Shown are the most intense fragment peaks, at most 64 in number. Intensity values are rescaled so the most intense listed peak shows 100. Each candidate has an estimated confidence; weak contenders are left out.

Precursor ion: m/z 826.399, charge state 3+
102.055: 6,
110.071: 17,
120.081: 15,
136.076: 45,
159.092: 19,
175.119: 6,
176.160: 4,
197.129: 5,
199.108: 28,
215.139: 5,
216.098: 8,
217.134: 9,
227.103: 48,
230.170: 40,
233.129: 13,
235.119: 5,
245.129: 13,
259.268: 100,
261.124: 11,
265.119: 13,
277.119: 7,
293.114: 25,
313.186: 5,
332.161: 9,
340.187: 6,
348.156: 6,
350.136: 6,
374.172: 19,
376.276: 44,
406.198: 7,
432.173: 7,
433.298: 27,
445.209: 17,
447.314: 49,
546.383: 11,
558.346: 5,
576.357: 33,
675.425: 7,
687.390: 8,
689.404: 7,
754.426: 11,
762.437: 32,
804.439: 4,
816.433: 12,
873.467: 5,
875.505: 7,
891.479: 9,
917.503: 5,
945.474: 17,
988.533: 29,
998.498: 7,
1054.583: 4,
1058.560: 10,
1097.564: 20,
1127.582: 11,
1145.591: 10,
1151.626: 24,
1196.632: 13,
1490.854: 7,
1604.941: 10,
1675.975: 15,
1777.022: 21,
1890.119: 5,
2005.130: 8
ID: YELAPFEAFEEYPEWEAK[+229.1629] (fairly confident, 90%)
Formula: C116[13C]4H162N21[15N]O35
Calculated mass: 2476.1677 Da
Matched intensity: 41%
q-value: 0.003
From protein: Aminopeptidase AmpS (ampS, P39762)
Protein positions: 69-86
Taxon: Bacillus subtilis
Peak annotations: {"y2": 447.314, "imm. Y": 136.076, "y1": 376.276, "tag ion": 230.170, "y3": 576.357, "y4": 762.437, "y6": 988.533, "b2": 293.114, "int PFE": 374.172, "imm. W": 159.092, "int APFE": 445.209, "imm. F": 120.081, "a2": 265.119, "y5": 891.479, "b3": 406.198, "imm. E": 102.055, "int FEA": 348.156, "y3-H2O": 558.346, "y5-H2O": 873.467}

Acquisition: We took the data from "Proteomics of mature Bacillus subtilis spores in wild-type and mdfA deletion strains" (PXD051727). The sample was obtained from Bacillus subtilis PY79. Sample details: strain: PY79; material: mature spores; extract: high pH reversed-phase peptide fraction; fraction: 2. Peptides were produced with trypsin as the protease. Mass spectrometer used: Orbitrap Fusion.